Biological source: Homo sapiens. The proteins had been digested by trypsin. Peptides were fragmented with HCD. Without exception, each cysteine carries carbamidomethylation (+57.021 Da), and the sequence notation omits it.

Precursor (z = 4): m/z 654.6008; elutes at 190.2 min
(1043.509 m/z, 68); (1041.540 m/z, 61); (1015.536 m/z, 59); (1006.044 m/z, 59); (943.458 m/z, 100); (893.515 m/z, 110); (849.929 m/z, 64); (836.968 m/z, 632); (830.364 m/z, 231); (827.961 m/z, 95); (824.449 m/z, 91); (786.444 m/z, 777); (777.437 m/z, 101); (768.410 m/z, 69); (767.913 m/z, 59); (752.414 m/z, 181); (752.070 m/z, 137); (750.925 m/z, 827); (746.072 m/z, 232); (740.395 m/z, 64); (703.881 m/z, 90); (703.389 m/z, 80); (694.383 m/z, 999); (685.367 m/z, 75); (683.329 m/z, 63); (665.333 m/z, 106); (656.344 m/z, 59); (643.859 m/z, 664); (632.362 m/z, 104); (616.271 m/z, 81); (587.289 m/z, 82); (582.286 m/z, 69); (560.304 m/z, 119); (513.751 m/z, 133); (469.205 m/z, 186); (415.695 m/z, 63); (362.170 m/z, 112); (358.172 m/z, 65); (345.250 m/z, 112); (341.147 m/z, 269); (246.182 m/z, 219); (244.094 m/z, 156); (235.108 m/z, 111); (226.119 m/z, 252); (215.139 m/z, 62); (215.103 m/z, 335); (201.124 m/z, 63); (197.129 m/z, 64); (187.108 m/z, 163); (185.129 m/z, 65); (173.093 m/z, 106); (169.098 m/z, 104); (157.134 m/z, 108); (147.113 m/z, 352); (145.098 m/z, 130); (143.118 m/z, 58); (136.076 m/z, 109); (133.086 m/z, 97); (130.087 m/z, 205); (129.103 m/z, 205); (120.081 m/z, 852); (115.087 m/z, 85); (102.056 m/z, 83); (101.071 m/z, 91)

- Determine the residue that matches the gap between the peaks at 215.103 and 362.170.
  The peaks are 147.067 apart, matching phenylalanine (F) with residue mass 147.068.

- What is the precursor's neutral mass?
  2614.374 Da = 4 × (m/z − 1.00728).

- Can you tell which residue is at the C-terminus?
  That is lysine (K).

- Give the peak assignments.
  y1 +K 147.113
y2 +V 246.182
y3 +V 345.250
y6 +GTE 632.362
y12(2+) 643.859
y13(2+) +T 694.383
y14(2+) +L 750.925
y15(2+) +A 786.444
y16(2+) +T 836.968
y17(2+) +L 893.515
y21(3+) 752.070
b2 +VD 215.103
b3 +F 362.170
b5 +PQ 587.289
b7 +DQ 830.364
b8 +L 943.458
y1-H2O 129.103
y1-NH3 130.087
y15-H2O(2+) 777.437
y16-H2O(2+) 827.961
y19-H2O(2+) 1006.044
a2 187.108
int. TA-CO 145.098
int. AL-CO 157.134
int. TA 173.093
int. AL 185.129
int. LT-H2O 197.129
int. LT 215.139
int. PQ 226.119
int. QD 244.094
int. PQD 341.147
int. PQDQ 469.205
int. PQDQL 582.286
Q immonium 101.071
E immonium 102.056
F immonium 120.081

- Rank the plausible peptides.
  1. VDFPQDQLTALTGRIQEAGTEVVK: 99%